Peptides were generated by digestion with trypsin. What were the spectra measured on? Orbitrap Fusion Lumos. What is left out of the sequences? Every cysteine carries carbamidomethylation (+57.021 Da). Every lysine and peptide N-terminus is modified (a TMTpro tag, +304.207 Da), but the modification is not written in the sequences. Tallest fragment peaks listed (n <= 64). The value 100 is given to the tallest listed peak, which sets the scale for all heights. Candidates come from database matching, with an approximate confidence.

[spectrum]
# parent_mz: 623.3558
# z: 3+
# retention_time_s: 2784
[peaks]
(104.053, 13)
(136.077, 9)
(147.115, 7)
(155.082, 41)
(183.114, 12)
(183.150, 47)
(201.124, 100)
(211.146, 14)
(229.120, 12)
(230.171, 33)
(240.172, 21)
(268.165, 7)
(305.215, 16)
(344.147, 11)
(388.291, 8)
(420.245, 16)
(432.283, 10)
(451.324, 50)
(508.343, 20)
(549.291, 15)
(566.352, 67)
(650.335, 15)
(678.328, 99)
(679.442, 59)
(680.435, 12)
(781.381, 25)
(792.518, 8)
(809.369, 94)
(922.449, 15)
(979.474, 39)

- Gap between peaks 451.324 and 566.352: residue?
  Delta = 115.028; match: aspartate (D) (residue mass 115.027).

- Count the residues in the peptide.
  Peptide length = 11 residues.

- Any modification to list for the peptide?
  No.

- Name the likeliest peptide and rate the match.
  1) DEEMIGPILDK, probable

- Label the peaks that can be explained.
  104.053 → immonium M
155.082 → int(GP)
183.150 → int(PI-CO)
201.124 → int(LD-CO)
211.146 → int(PI)
229.120 → int(LD)
268.165 → int(IGP)
305.215 → intact tag
420.245 → b1
451.324 → y1
549.291 → b2
566.352 → y2
650.335 → a3
678.328 → b3
679.442 → y3
781.381 → a4
792.518 → y4
809.369 → b4
922.449 → b5
979.474 → b6

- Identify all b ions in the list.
  b1, b2, b3, b4, b5 and b6.

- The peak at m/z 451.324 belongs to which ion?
  Ion y1 is the peak at m/z 451.324: the last residue (K), charge 1+.